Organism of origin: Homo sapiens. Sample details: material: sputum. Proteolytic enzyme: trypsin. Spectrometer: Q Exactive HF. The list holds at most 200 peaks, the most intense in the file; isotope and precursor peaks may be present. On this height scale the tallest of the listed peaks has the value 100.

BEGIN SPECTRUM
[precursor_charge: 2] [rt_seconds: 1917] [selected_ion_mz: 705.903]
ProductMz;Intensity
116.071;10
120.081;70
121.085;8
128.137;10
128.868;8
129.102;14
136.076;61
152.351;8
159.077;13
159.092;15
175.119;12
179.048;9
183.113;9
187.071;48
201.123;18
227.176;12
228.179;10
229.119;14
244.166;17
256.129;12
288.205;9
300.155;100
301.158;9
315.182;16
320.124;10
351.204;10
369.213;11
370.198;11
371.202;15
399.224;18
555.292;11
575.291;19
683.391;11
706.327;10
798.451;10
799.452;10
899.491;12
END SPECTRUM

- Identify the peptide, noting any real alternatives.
  1. DALVLTPASLWKP, 0.99

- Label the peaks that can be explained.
  116.071 is y1 | 159.077 is a2 | 159.092 is imm W | 183.113 is int SL-18 | 187.071 is b2 | 201.123 is int SL | 244.166 is y2 | 256.129 is int PAS | 300.155 is b3 | 301.158 is b3 isotope | 315.182 is int WK | 351.204 is y6^2 | 369.213 is int PASL | 399.224 is b4 | 555.292 is int PASLW | 683.391 is y6-18 | 798.451 is y7 | 899.491 is y8

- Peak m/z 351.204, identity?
  The identity of the m/z 351.204 peak is y6^2: the last 6 residues (ASLWKP), charge 2+.